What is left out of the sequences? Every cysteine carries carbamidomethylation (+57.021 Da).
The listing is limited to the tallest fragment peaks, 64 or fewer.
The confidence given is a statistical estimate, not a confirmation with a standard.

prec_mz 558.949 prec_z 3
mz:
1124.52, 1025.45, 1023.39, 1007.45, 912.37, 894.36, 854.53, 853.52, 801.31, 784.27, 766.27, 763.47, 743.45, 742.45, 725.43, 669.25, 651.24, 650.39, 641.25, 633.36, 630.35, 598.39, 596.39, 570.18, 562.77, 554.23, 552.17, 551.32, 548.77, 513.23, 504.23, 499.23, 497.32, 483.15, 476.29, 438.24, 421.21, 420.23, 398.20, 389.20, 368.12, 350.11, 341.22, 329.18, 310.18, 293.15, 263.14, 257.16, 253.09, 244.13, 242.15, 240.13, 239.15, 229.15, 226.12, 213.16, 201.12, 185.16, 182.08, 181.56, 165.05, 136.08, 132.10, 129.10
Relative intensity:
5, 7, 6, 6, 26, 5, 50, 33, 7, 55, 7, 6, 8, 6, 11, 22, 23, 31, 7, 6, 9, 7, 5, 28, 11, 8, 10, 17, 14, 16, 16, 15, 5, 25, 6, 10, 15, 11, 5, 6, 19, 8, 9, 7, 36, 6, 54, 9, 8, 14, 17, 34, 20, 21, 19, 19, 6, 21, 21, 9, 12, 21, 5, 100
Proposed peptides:
1) DDHDSVDKIVIQKY, probability 99%
Modifications: none | Chemical formula: C73H115N19O26 | Calculated mass: 1673.8261 Da | Share of listed intensity explained: 54% | Backbone bonds with an ion: 11 of 13 | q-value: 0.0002 | Observed mass: 1673.825 Da
Fragment assignments: b7 = 784.27, y2 = 310.18, y5 = 650.39, b5 = 570.18, b8 = 912.37, b4 = 483.15, b6-H2O = 651.24, b6 = 669.25, y1 = 182.08, int IV-CO = 185.16, imm Y = 136.08, b3 = 368.12, int IV = 213.16, y4 = 551.32, int IQ = 242.15, b9++ = 513.23, b9-H2O++ = 504.23, y3-NH3 = 421.21, int DK = 244.13, b10++ = 562.77, y3-H2O = 420.23, b5-H2O = 552.17, y3 = 438.24, int VIQ = 341.22, int QK = 257.16, b3-H2O = 350.11, int DH = 253.09, b9 = 1025.45, b7-H2O = 766.27, a6 = 641.25, y6 = 763.47, y2-NH3 = 293.15, b9-H2O = 1007.45, y5-NH3 = 633.36, b10 = 1124.52, b8-H2O = 894.36

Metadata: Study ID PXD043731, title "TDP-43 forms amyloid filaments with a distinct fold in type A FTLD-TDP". Source organism: Homo sapiens. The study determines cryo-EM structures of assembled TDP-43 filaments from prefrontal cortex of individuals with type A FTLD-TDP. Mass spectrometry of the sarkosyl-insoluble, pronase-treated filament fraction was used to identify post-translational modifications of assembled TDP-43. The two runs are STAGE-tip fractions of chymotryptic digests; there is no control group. Sarkosyl-insoluble, pronase-treated TDP-43 filaments dissolved in HFIP, reduced, alkylated, chymotrypsin-digested, STAGE-tip fractionated; nanoLC C18 (HSS T3) on Orbitrap Eclipse, DDA HCD MS2. The digestion used chymotrypsin. The measurements used Orbitrap Eclipse as the mass spectrometer and HCD for fragmentation.